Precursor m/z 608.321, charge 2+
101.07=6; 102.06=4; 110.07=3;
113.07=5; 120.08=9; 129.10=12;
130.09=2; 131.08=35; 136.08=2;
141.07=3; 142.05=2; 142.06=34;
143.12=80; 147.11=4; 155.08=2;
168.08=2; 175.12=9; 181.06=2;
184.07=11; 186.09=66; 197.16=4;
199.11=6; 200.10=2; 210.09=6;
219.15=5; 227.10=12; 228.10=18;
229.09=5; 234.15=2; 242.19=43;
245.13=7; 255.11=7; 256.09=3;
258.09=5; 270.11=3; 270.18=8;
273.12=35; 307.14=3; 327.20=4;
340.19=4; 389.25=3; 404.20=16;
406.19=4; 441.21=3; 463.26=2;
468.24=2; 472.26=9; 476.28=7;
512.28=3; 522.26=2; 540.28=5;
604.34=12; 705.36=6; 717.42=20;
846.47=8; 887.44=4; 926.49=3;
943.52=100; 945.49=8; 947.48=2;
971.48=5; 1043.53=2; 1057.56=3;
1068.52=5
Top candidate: (+57.02)-TNPEIQSTLR
Confidence: 75%
Alternative assignments: none close
Measured neutral mass: 1214.627 Da
Labelled peaks:
101.07	Q immonium
102.06	E immonium
131.08	a1
175.12	y1
245.13	a2
255.11	b2-H2O
256.09	b2-NH3
273.12	b2
340.19	int. PEI
389.25	y3
463.26	y8-H2O^2+
468.24	int. PEIQ
472.26	y8^2+
476.28	y4
604.34	y5
717.42	y6
846.47	y7
926.49	y8-NH3
943.52	y8
1057.56	y9

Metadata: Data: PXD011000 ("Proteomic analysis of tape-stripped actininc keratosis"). Origin (species): Homo sapiens. Sample conditions: material: skin stratum corneum (tape strip); clinical group: actinic keratosis lesion. Proteins were digested with trypsin. Spectra from Q Exactive, fragmentation method HCD.